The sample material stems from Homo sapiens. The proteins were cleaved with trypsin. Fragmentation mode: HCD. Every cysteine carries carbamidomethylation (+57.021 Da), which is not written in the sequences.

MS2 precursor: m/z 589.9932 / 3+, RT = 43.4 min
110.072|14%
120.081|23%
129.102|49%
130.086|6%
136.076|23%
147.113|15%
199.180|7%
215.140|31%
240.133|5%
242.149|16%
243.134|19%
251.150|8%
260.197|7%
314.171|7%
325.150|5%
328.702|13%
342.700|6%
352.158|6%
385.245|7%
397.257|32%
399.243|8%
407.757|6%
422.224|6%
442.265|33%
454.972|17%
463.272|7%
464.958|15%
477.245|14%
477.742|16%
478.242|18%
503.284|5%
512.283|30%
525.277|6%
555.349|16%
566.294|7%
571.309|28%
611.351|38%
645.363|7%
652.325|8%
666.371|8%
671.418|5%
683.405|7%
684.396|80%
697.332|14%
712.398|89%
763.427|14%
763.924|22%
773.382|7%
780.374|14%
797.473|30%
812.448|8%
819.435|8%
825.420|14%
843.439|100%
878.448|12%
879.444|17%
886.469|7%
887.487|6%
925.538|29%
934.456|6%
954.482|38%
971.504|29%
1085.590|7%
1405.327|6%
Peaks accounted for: y1 +K (147.113) | y2 +L (260.197) | y3 +H (397.257) | y4 +D (512.283) | y5 +V (611.351) | y6 +T (712.398) | y7 +M (843.439) | y7++ (422.224) | y8 +Q (971.504) | y13++ (763.427) | b2 +LE (243.134) | b4 +KA (442.265) | b5 +E (571.309) | b6 +I (684.396) | b6++ (342.700) | b7 +L (797.473) | b7++ (399.243) | b8 +Q (925.538) | b8++ (463.272) | y1-H2O (129.102) | y1-NH3 (130.086) | y8-NH3 (954.482) | y8-H2O++ (477.245) | y8-NH3++ (477.742) | y14-NH3++ (819.435) | a2 (215.140) | int(LQ) (242.149) | int(HL) (251.150) | int(AEI) (314.171) | imm H (110.072) | y8-NH3++ M+1 (478.242) | y13++ M+1 (763.924)
Match: LEKAEILQMTVDHLK
Confidence: 0.99
Competing matches: none
Modified residues: none | Molecular formula: C78H134N20O24S | Theoretical neutral mass: 1766.9601 Da | Precursor error: -1.3 ppm | Intensity explained: 73% | Backbone bonds with an ion: 12 of 14 | Order taken from the database: L1-E2, K3-A4